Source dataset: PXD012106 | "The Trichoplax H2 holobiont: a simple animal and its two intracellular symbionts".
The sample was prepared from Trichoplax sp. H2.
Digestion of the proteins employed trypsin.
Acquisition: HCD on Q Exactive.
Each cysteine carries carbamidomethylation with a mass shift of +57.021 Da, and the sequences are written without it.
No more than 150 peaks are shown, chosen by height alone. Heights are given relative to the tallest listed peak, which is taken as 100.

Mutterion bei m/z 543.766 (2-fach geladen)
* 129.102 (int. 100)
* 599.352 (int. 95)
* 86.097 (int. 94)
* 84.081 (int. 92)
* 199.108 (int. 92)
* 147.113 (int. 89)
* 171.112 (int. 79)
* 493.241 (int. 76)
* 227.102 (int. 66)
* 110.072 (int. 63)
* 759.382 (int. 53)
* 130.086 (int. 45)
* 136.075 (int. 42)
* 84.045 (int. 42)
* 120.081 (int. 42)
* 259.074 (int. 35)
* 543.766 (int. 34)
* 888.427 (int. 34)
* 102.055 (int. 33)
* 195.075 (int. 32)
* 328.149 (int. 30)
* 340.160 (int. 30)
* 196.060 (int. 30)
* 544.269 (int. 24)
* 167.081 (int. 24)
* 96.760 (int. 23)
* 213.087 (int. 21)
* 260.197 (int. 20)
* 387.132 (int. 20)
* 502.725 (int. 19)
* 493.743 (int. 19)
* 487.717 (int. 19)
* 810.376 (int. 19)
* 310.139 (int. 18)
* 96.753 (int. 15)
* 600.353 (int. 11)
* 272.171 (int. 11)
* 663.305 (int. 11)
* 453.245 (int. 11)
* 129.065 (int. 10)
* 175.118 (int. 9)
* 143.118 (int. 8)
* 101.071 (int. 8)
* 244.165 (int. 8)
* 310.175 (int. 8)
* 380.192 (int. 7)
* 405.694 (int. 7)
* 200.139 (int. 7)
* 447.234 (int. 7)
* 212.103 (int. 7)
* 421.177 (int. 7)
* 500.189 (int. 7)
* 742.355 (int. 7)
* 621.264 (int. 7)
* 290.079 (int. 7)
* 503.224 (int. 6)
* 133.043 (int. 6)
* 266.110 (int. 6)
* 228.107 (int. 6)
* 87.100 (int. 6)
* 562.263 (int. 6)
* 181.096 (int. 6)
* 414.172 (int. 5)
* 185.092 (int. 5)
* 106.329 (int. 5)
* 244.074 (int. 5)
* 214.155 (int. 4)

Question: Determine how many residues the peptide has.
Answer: The peptide is 9 residues long.

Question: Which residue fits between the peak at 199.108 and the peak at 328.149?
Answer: The gap amounts to 129.041; the matching residue is glutamate (E) at residue mass 129.043.

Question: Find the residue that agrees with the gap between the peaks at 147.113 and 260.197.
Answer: The spacing of 113.084 matches leucine or isoleucine (L/I), whose residue mass is 113.084.

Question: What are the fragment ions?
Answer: 147.113: y1 +K, 260.197: y2 +I, 599.352: y5 +PNQ, 759.382: y6 +C, 380.192: y6++, 888.427: y7 +E, 493.241: y8++ +P, 199.108: b2 +TP, 328.149: b3 +E, 129.102: y1-H2O, 130.086: y1-NH3, 742.355: y6-NH3, 181.096: b2-H2O, 310.139: b3-H2O, 171.112: a2, 543.766: parent++, 212.103: internal PN, 227.102: internal PE, 290.079: internal EC, 340.160: internal PNQ, 387.132: internal PEC, 453.245: internal PNQI, 500.189: internal CPNQ, 84.045: E-H2O immonium, 84.081: K-NH3 immonium, 86.097: L/I immonium, 101.071: Q immonium, 102.055: E immonium, 133.043: C(cam) immonium, 87.100: L/I immonium 13C, 228.107: internal PE 13C, 493.743: y8++ 13C, 544.269: parent++ 13C, 600.353: y5 13C

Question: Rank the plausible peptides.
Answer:
1. TPECPNQIK (high)

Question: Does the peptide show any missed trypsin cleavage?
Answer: There are none.